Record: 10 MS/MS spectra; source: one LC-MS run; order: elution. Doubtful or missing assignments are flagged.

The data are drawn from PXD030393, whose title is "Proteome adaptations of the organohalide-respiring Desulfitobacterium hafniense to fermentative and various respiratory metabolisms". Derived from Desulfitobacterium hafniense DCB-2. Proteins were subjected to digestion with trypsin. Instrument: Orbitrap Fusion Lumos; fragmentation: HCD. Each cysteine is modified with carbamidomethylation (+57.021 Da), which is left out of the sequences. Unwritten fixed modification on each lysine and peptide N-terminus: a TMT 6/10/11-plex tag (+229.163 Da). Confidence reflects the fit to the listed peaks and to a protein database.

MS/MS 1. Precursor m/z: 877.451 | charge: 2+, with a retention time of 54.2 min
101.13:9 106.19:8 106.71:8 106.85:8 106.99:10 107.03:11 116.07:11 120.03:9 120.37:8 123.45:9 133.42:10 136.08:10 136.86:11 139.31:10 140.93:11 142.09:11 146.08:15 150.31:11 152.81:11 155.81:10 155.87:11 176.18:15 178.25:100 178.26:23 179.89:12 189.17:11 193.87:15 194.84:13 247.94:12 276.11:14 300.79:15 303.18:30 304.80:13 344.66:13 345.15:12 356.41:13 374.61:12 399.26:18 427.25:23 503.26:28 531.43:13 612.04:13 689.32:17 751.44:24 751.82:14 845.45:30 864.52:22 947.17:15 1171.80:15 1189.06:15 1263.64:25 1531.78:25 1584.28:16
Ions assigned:
303.18 y2
845.45 precursor-64^2
503.26 y4
1263.64 y11
427.25 b3-64
864.52 b7-64
689.32 y6
Sequences that fit:
* GGM(+15.99)PQVLHADAEQR, probability 90%
Organism: Desulfitobacterium hafniense

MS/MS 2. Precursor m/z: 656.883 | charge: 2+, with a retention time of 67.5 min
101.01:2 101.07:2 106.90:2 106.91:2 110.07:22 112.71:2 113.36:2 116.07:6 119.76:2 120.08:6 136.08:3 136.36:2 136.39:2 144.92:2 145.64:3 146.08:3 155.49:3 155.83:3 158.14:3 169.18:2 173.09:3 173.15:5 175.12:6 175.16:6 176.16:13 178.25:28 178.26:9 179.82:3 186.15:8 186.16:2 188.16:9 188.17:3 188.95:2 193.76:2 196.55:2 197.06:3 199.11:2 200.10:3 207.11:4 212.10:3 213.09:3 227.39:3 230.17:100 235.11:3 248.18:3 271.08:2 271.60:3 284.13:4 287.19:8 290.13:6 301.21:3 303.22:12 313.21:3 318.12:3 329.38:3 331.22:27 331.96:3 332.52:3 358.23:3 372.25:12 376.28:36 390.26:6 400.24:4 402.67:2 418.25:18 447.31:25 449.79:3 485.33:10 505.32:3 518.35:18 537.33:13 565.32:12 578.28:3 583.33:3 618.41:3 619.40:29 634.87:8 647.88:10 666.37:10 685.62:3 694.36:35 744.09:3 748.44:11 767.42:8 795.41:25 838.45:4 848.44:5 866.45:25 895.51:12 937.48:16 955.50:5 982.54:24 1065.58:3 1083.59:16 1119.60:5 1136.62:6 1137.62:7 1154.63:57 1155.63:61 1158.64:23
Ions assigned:
230.17 intact tag
376.28 y1
694.36 b4
619.40 y4
331.22 b1
447.31 y2
795.41 b5
866.45 b6
982.54 y7
418.25 b2
518.35 y3
937.48 b7
537.33 a3
565.32 b3
303.22 a1
895.51 y6
748.44 y5
647.88 precursor-18^2
666.37 a4
767.42 a5
390.26 a2
120.08 immonium F
848.44 b6-18
838.45 a6
400.24 b2-18
Sequences that fit:
* TSFETAAK, probability 99%
Organism: Desulfitobacterium hafniense

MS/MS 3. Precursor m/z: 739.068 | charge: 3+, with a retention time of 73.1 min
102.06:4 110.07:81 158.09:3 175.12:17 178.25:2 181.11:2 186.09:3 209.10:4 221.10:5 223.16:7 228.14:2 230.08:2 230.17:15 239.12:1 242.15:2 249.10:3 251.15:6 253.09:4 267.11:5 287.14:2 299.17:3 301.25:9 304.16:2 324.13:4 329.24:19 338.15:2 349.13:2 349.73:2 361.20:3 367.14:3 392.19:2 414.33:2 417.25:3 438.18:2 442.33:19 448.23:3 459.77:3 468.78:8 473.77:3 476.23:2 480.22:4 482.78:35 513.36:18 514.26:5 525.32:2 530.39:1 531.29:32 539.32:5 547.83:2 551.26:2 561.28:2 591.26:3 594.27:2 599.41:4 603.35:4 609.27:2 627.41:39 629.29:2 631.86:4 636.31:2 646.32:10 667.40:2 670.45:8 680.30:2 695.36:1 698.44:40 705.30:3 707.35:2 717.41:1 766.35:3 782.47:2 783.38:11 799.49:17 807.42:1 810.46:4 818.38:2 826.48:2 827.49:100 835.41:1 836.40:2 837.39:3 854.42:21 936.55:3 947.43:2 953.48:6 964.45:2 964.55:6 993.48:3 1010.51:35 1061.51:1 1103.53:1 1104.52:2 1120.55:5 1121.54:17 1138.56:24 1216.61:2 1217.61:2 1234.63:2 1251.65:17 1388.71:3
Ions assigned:
827.49 b6
110.07 immonium H
698.44 b5
627.41 b4
1010.51 y9
482.78 b7^2
531.29 y4
1138.56 y10
854.42 y7
329.24 b1
442.33 b2
513.36 b3
799.49 a6
1121.54 y10-17
1251.65 y11
175.12 y1
230.17 intact tag
783.38 y6
646.32 y5
301.25 a1
670.45 a5
223.16 int HL-28
953.48 y8
251.15 int HL
964.55 b7
1120.55 y10-18
514.26 y4-17
267.11 int EH
539.32 b8^2
253.09 int HD
631.86 b10^2
603.35 b9^2
599.41 a4
810.46 b6-17
102.06 immonium E
209.10 int AH
480.22 int HDNL
324.13 int AHD
299.17 int IAN
936.55 a7
249.10 int EH-18
417.25 y3
993.48 y9-17
186.09 int AN
837.39 y7-17
1388.71 y12
766.35 y6-17
367.14 int HDN
473.77 b7-18^2
158.09 y1-17
304.16 y2
438.18 int AHDN
242.15 int LQ
181.11 int AH-28
392.19 y6^2
287.14 y2-17
414.33 a2
629.29 y5-17
230.08 int DN
561.28 y10-17^2
338.15 int AEH
1234.63 y11-17
228.14 int NL
239.12 int EH-28
Sequences that fit:
* VIANAEHLQGVAHDNLER, probability 99%
Organism: Desulfitobacterium hafniense

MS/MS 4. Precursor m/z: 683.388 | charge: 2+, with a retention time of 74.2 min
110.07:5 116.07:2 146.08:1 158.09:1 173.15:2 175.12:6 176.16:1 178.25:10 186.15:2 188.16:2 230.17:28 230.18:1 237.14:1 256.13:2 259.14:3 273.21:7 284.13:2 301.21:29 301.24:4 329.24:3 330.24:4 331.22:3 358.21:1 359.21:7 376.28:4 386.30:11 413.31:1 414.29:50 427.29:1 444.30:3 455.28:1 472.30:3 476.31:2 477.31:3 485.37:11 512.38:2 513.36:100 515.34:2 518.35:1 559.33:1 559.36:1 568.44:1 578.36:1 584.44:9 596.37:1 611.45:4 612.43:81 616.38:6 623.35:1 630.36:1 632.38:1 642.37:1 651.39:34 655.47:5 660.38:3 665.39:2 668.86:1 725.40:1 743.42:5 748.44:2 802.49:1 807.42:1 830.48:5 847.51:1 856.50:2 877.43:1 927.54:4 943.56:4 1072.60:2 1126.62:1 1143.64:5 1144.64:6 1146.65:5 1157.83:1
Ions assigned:
651.39 precursor-64^2
230.17 intact tag
359.21 b1
175.12 y1
743.42 b5-64
830.48 y8-64
927.54 b7-64
943.56 y9-64
259.14 y2-17
660.38 b4
444.30 a2
331.22 a1
472.30 b2
1072.60 b8-18
856.50 b6-64
559.36 y5
642.37 b4-18
158.09 y1-17
632.38 a4
807.42 b5
559.33 b3
358.21 y3-17
Sequences that fit:
* EISTM(+15.99)IAVTR, probability 90%
Organism: Desulfitobacterium hafniense

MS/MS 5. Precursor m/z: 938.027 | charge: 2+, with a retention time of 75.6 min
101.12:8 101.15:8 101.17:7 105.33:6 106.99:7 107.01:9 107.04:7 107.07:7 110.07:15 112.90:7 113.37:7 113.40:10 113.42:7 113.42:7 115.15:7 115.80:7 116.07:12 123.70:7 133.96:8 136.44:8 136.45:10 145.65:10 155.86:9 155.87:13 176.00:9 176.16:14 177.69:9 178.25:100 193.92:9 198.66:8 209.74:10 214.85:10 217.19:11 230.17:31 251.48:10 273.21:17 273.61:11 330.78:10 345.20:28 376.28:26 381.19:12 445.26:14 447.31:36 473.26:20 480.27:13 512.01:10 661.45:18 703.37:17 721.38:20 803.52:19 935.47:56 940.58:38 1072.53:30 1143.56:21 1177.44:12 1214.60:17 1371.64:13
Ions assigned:
935.47 b6
940.58 y7
447.31 y2
230.17 intact tag
1072.53 b7
345.20 b1
376.28 y1
1143.56 b8
473.26 b2
721.38 b4
803.52 y6
661.45 y4
703.37 b4-18
1214.60 b9
110.07 immonium H
445.26 a2
381.19 int HAAT
Sequences that fit:
* DQFTVDHAATIAK, probability 99%
Organism: Desulfitobacterium hafniense

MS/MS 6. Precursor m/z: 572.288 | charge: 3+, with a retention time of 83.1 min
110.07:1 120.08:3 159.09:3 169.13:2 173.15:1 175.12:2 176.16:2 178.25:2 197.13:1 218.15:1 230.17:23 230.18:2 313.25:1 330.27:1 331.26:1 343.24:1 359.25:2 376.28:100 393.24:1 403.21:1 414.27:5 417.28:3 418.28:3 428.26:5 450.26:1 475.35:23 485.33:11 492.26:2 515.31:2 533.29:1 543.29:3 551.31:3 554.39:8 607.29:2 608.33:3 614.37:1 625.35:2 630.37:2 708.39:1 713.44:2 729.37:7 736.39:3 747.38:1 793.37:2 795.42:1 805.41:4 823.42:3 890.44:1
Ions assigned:
230.17 intact tag
729.37 y6-64
428.26 y4-64
805.41 b6-18
543.29 y5-64
823.42 b6
608.33 b4
736.39 b5
159.09 immonium W
551.31 b3
175.12 y1
492.26 y4
793.37 y6
607.29 y5
450.26 b2
795.42 a6
393.24 b1
708.39 a5
533.29 b3-18
Sequences that fit:
* YGTGQSVWDGIM(+15.99)R, probability 90%
Organism: Desulfitobacterium hafniense

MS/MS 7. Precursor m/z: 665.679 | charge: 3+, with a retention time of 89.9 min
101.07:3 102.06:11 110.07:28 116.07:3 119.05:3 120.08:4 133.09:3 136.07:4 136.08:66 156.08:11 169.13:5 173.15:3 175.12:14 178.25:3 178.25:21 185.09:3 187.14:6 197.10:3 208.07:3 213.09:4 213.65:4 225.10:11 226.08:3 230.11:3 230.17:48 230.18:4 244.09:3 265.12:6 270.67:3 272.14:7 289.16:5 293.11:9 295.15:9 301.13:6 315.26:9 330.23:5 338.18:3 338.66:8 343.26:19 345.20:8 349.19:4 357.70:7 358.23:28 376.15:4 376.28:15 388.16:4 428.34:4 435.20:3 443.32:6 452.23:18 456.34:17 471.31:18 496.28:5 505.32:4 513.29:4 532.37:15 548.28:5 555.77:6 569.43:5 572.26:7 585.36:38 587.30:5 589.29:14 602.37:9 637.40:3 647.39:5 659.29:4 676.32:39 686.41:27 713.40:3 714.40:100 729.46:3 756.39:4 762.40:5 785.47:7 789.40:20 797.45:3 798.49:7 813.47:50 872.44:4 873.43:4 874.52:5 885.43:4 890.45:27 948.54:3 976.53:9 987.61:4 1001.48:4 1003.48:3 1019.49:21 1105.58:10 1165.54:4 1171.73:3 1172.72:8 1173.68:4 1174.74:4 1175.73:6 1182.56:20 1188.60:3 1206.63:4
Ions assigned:
714.40 b4
136.08 immonium Y
813.47 b5
230.17 intact tag
676.32 y5
585.36 b3
110.07 immonium H
358.23 b1
890.45 y7
686.41 a4
1019.49 y8
1182.56 y9
789.40 y6
452.23 y3
471.31 b2
175.12 y1
589.29 y4
225.10 int SH
102.06 immonium E
1105.58 b7
293.11 int YE
295.15 y4^2
976.53 b6
338.66 y5^2
272.14 y2-17
572.26 y4-17
785.47 a5
265.12 int YE-28
301.13 int HY
443.32 a2
330.23 a1
289.16 y2
1001.48 y8-18
659.29 y5-17
1165.54 y9-17
1206.63 b8
388.16 int SHY
873.43 y7-17
872.44 y7-18
1188.60 b8-18
101.07 immonium Q
338.18 int ISH
948.54 a6
244.09 int NE
435.20 y3-17
197.10 int SH-28
226.08 int NE-18
Sequences that fit:
* QLNEVYETISHYNR, probability 99%
Organism: Desulfitobacterium hafniense

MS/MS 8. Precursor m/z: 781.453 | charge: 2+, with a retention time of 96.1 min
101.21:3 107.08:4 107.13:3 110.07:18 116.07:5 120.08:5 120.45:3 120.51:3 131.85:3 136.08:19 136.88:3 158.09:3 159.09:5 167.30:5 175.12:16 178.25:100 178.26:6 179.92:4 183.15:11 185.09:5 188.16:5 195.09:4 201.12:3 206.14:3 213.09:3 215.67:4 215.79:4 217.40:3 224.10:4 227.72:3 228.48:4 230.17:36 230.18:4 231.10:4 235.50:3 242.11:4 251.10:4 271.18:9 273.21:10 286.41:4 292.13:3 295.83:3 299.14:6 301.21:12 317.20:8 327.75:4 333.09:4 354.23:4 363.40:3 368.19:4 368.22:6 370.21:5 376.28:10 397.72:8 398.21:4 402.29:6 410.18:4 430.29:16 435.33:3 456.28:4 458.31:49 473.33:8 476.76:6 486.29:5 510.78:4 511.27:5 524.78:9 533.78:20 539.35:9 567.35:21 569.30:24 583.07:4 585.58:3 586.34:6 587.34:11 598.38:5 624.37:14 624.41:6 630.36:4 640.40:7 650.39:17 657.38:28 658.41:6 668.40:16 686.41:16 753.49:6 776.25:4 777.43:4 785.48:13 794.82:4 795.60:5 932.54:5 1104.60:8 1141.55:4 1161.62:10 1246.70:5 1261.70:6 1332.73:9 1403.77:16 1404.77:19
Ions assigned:
458.31 y4
230.17 intact tag
686.41 b5
175.12 y1
668.40 b5-18
785.48 b6
301.21 b1
587.34 b4
1161.62 b10
273.21 a1
271.18 y2-17
1104.60 b9
1261.70 y12
658.41 a5
932.54 b7
120.08 immonium F
486.29 b3
630.36 y6
777.43 y7
158.09 y1-17
Sequences that fit:
* AGQTVVFGDGLLR, probability 99%
Organism: Desulfitobacterium hafniense

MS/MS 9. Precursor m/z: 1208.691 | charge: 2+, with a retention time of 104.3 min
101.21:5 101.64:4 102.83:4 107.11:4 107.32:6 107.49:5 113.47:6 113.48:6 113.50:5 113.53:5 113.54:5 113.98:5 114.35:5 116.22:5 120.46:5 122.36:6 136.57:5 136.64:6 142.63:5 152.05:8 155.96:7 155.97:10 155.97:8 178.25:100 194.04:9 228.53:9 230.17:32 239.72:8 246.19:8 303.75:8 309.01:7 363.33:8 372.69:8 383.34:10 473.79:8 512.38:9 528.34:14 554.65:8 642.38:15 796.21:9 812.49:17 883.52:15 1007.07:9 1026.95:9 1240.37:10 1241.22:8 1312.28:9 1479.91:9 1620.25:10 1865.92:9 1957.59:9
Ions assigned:
230.17 intact tag
812.49 b6
883.52 b7
642.38 b4
528.34 b3
Sequences that fit:
* LGQNLGAPILTNDYNLNK, probability 60%

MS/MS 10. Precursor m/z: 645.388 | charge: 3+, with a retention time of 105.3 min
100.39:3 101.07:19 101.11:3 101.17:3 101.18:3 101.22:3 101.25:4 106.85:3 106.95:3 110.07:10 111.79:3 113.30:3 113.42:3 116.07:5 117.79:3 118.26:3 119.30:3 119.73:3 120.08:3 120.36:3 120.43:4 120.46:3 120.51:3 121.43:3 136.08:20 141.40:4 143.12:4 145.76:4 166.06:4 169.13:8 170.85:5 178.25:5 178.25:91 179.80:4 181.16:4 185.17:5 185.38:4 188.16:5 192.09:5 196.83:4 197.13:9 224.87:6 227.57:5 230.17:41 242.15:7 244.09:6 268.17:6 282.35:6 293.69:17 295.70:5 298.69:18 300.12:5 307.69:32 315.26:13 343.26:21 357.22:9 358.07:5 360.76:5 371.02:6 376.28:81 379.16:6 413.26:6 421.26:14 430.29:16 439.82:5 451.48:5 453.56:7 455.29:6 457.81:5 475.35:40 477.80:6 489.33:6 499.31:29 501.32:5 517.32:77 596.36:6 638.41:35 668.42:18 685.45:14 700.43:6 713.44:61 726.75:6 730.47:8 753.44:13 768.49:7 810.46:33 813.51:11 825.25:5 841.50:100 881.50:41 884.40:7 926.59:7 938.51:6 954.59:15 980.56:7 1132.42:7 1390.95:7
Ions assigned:
841.50 b6
376.28 y1
517.32 b3
713.44 b5
230.17 intact tag
881.50 y6
475.35 y2
638.41 y3
810.46 y5
499.31 b3-18
343.26 b1
136.08 immonium Y
101.07 immonium Q
430.29 b2
954.59 b7
685.45 a5
753.44 y4
315.26 a1
813.51 a6
197.13 int PV
169.13 int PV-28
980.56 y7
926.59 a7
242.15 int QL
244.09 int AGD
596.36 b4-18
489.33 a3
Sequences that fit:
* ISSPVQLVAGDYVK, probability 99%
Organism: Desulfitobacterium hafniense